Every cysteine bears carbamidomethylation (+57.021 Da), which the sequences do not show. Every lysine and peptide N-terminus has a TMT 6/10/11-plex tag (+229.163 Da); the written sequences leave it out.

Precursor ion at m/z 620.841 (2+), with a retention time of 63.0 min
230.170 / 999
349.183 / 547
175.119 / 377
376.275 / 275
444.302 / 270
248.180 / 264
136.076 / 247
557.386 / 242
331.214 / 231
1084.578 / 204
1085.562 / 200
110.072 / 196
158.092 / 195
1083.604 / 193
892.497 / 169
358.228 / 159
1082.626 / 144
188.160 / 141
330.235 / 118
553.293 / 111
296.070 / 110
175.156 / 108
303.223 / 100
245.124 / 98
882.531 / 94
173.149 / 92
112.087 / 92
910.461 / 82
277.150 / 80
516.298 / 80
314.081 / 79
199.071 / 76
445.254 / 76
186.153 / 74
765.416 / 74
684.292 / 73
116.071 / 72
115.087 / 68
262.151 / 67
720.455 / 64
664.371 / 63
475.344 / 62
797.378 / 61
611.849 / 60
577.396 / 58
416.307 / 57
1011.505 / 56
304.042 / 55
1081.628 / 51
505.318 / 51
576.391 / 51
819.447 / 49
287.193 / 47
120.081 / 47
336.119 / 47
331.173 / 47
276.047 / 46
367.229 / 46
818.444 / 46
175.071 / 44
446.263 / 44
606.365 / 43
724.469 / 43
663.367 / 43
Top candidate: TIIYGDSSR
Match confidence: very strong, 99%
Next best: none close
PTMs: only the fixed ones; Molecular formula: C51[13C]4H90N13[15N]O18; Calculated mass: 1239.6662 Da; Matched intensity: 50%; Backbone bonds with an ion: 7 of 8; Species: Bos taurus; Precursor neutral mass: 1239.667 Da
Peak labels:
230.170 / 999 <cleaved tag>
349.183 / 547 <y3>
175.119 / 377 <y1>
376.275 / 275 <unknown>
444.302 / 270 <b2>
248.180 / 264 <unknown>
136.076 / 247 <immonium Y>
557.386 / 242 <b3>
331.214 / 231 <b1>
1084.578 / 204 <unknown>
1085.562 / 200 <unknown>
110.072 / 196 <unknown>
158.092 / 195 <y1-NH3>
1083.604 / 193 <unknown>
892.497 / 169 <b6>
358.228 / 159 <unknown>
1082.626 / 144 <unknown>
188.160 / 141 <unknown>
330.235 / 118 <unknown>
553.293 / 111 <unknown>
296.070 / 110 <unknown>
175.156 / 108 <unknown>
303.223 / 100 <a1>
245.124 / 98 <y2-NH3>
882.531 / 94 <unknown>
173.149 / 92 <unknown>
112.087 / 92 <immonium R-NH3>
910.461 / 82 <y8>
277.150 / 80 <unknown>
516.298 / 80 <unknown>
314.081 / 79 <unknown>
199.071 / 76 <unknown>
445.254 / 76 <unknown>
186.153 / 74 <unknown>
765.416 / 74 <unknown>
684.292 / 73 <y6>
116.071 / 72 <unknown>
115.087 / 68 <unknown>
262.151 / 67 <y2>
720.455 / 64 <b4>
664.371 / 63 <unknown>
475.344 / 62 <unknown>
797.378 / 61 <y7>
611.849 / 60 <unknown>
577.396 / 58 <unknown>
416.307 / 57 <a2>
1011.505 / 56 <unknown>
304.042 / 55 <unknown>
1081.628 / 51 <unknown>
505.318 / 51 <unknown>
576.391 / 51 <unknown>
819.447 / 49 <unknown>
287.193 / 47 <unknown>
120.081 / 47 <unknown>
336.119 / 47 <int(YGD)>
331.173 / 47 <y3-H2O>
276.047 / 46 <unknown>
367.229 / 46 <unknown>
818.444 / 46 <unknown>
175.071 / 44 <unknown>
446.263 / 44 <unknown>
606.365 / 43 <unknown>
724.469 / 43 <unknown>
663.367 / 43 <unknown>

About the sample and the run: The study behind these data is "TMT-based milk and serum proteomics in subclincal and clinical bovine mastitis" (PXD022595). The sample originates from Bos taurus. Recorded for this sample: material: serum. Protease for the digest: trypsin. MS used: Q Exactive.